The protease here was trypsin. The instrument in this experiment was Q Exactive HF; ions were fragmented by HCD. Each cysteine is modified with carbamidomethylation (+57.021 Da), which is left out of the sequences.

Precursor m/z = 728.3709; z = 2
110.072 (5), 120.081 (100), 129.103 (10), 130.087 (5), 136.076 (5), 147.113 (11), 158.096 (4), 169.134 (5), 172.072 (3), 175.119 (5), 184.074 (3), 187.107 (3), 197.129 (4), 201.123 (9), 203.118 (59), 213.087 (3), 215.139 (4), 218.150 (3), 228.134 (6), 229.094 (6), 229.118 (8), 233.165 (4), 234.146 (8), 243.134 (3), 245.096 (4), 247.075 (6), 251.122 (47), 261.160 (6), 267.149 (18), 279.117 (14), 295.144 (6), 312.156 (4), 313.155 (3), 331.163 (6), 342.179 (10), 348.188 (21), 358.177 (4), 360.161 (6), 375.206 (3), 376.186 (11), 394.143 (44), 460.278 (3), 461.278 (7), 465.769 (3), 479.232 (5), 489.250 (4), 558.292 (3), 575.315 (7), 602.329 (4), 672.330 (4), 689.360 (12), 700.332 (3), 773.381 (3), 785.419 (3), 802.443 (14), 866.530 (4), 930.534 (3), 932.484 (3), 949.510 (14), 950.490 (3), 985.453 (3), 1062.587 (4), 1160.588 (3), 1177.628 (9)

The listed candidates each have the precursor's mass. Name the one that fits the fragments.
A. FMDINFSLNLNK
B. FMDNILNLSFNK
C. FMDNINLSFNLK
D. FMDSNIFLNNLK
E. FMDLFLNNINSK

Chosen: E (FMDLFLNNINSK).

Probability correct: 0.99
Assignments: Imm-F at 120.081; y1-H2O at 129.103; y1-NH3 at 130.087; y1 at 147.113; DL-CO internal at 201.123; LN internal at 228.134; NN internal at 229.094; DL internal at 229.118; LF-CO internal at 233.165; y2 at 234.146; MD internal at 247.075; a2 at 251.122; LF internal at 261.160; b2 at 279.117; y3-NH3 at 331.163; LNN internal at 342.179; y3 at 348.188; MDL internal at 360.161; FLN internal at 375.206; DLF internal at 376.186; b3 at 394.143; y4 at 461.278; FLNN internal at 489.250; y5-NH3 at 558.292; y5 at 575.315; y6-NH3 at 672.330; y6 at 689.360; y7-NH3 at 785.419; y7 at 802.443; y8-NH3 at 932.484; y8 at 949.510; y9 at 1062.587; y10-NH3 at 1160.588; y10 at 1177.628